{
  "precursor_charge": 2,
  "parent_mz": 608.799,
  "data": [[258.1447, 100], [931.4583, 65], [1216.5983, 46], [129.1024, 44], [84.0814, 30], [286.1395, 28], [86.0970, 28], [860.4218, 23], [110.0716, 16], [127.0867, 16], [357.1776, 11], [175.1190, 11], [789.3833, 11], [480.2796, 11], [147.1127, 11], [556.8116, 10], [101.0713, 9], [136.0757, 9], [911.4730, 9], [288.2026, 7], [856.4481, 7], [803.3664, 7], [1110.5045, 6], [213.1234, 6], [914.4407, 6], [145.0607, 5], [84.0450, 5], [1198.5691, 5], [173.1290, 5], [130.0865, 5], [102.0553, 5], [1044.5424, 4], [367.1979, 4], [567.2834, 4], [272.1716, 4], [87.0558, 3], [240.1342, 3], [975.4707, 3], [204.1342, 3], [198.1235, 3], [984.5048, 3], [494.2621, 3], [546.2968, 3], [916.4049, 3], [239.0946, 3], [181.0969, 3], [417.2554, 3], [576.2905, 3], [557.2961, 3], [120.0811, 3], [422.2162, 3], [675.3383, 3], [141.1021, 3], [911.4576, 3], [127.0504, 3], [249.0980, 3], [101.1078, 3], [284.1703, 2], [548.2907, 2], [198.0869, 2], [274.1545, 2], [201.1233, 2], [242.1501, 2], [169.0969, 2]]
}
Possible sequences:
1. [+57.0215]-DIAANEENRK, likely, 80%
2. D[+57.0215]IAANEENRK, long shot, 10%
Localization is not certain.
Source protein: Adapter Sh3bgrl (Sh3bgrl, Q9JJU8)
Taxon: Mus musculus
Precursor neutral mass: 1215.583 Da
Peaks accounted for (best match): 84.0450 is immonium E-H2O; 84.0814 is immonium K-NH3; 86.0970 is immonium L/I; 87.0558 is immonium N; 101.1078 is immonium K; 102.0553 is immonium E; 129.1024 is y1-H2O; 130.0865 is y1-NH3; 145.0607 is a1; 147.1127 is y1; 258.1447 is a2; 286.1395 is b2; 357.1776 is b3; 417.2554 is y3; 546.2968 is y4; 675.3383 is y5; 789.3833 is y6; 860.4218 is y7; 931.4583 is y8; 1044.5424 is y9; 1216.5983 is precursor

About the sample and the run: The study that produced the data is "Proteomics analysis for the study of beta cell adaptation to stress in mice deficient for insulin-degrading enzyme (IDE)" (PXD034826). Sample origin: Mus musculus. Experimental condition: strain: NOD; material: pancreatic islets. Proteins were proteolysed with trypsin. Mass spectrometer: timsTOF. The software merged each recognised isotope cluster into one peak at charge 1.